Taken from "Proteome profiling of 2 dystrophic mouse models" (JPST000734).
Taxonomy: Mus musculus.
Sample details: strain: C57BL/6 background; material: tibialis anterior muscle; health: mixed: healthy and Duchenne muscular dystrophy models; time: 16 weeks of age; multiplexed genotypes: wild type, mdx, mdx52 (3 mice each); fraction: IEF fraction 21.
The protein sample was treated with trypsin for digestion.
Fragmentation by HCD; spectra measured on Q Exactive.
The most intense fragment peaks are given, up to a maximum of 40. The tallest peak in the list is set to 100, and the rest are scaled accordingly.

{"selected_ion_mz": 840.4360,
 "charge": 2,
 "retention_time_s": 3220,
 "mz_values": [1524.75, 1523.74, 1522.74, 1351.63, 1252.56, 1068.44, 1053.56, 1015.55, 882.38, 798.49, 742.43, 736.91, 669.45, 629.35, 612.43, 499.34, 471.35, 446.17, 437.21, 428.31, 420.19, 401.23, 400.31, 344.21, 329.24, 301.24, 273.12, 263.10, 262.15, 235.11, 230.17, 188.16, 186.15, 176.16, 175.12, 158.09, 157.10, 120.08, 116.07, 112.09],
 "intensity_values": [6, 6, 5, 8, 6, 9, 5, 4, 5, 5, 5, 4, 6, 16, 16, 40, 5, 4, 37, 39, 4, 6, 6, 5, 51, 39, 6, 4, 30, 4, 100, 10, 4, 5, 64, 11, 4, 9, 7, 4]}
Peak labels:
112.09 → immonium R-17
120.08 → immonium F
158.09 → y1-17
175.12 → y1
230.17 → intact tag
235.11 → DF-28 internal
263.10 → DF internal
273.12 → y2-17
301.24 → a1
329.24 → b1
400.31 → a2
420.19 → y3-17
428.31 → b2
437.21 → y3
446.17 → C[Carbamidomethyl]GLD internal
471.35 → a3
499.34 → b3
612.43 → b4
669.45 → b5
798.49 → b6
882.38 → y7
1015.55 → b8
1068.44 → y9
1252.56 → y11
1351.63 → y12
Possible identities:
- [TMT6plex]-VVAIGEC[Carbamidomethyl]GLDFDR (very high, 99%)
Molecular formula: C70[13C]4H119N18[15N]O23S
Error: +1.4 ppm
Explained intensity: 80%
Bonds covered: 9 of 12
Protein: Deoxyribonuclease TATDN1 (Tatdn1, Q6P8M1)
Position in protein: 107-119
Observed mass: 1678.857 Da